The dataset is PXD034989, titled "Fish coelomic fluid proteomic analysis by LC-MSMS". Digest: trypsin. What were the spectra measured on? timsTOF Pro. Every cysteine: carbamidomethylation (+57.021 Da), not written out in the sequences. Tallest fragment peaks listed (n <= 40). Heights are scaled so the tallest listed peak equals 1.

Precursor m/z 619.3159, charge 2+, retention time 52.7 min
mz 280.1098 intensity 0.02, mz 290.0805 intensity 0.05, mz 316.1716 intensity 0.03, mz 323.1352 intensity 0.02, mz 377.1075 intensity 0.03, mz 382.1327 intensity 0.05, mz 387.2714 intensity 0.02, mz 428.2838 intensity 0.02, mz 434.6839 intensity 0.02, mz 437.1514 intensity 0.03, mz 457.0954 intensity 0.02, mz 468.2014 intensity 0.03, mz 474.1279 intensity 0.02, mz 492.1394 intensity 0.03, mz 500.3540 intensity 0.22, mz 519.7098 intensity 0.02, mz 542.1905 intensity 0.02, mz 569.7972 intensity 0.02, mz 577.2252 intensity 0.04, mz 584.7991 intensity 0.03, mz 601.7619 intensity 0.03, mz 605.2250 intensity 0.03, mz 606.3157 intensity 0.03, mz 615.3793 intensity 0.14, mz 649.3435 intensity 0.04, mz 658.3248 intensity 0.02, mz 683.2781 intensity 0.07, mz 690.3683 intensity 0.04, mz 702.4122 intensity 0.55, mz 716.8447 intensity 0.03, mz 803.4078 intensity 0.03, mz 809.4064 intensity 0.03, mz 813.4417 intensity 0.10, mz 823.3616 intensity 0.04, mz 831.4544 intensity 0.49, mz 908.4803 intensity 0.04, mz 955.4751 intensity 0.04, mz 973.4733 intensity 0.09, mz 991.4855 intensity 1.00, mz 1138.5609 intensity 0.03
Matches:
#1 VFCESDIVIR (confidence 0.99)
Mods: only the fixed ones
Molecular formula: C54H88N14O17S
Share of listed intensity explained: 76%
Bond coverage: 7 of 9
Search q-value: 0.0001
Precursor neutral mass: 1236.617 Da
Peak labels: y3+ = 387.2714, y4+ = 500.3540, y5+ = 615.3793, y6+ = 702.4122, y7+ = 831.4544, y8+ = 991.4855, y9+ = 1138.5609, y7-H2O+ = 813.4417, y8-H2O+ = 973.4733, CE internal = 290.0805, CESD internal = 492.1394